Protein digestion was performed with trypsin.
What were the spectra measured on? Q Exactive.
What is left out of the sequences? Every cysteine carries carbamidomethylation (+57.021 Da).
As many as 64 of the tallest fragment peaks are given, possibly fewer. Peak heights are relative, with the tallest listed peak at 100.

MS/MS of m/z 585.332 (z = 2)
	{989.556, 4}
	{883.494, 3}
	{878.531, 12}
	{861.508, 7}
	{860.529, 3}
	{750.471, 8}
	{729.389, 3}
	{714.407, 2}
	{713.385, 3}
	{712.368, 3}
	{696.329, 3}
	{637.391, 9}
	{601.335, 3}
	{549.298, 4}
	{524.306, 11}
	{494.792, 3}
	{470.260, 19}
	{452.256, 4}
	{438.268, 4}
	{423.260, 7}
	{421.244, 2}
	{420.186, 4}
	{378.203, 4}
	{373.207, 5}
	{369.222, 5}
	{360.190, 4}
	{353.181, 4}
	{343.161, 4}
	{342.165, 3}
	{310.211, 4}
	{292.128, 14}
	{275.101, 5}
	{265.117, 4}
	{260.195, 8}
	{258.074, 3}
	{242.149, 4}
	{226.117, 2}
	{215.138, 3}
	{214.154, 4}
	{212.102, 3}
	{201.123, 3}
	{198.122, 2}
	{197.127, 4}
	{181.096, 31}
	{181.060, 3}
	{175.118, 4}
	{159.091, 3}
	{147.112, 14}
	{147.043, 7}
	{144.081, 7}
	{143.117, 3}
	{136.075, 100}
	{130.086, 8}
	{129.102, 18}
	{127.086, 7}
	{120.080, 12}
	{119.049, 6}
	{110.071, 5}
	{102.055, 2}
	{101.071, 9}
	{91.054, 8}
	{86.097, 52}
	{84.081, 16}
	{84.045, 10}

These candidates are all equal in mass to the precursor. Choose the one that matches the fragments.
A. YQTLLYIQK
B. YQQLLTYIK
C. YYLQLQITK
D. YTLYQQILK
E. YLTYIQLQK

B, peptide YQQLLTYIK.

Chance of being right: 99%
Peak annotations:
84.045 imm Q-NH3
84.081 imm K-NH3
86.097 imm L/I
101.071 imm Q
129.102 y1-H2O
130.086 y1-NH3
136.075 imm Y
147.112 y1
197.127 internal LT-H2O
214.154 internal QL-CO
215.138 internal LT
242.149 internal QL
260.195 y2
265.117 internal TY
275.101 b2-NH3
292.128 b2
360.190 internal LTY-H2O
378.203 internal LTY
420.186 b3
423.260 y3
494.792 y8-H2O^2
524.306 y4
637.391 y5
729.389 b6-H2O
750.471 y6
861.508 y7-NH3
878.531 y7
989.556 y8-NH3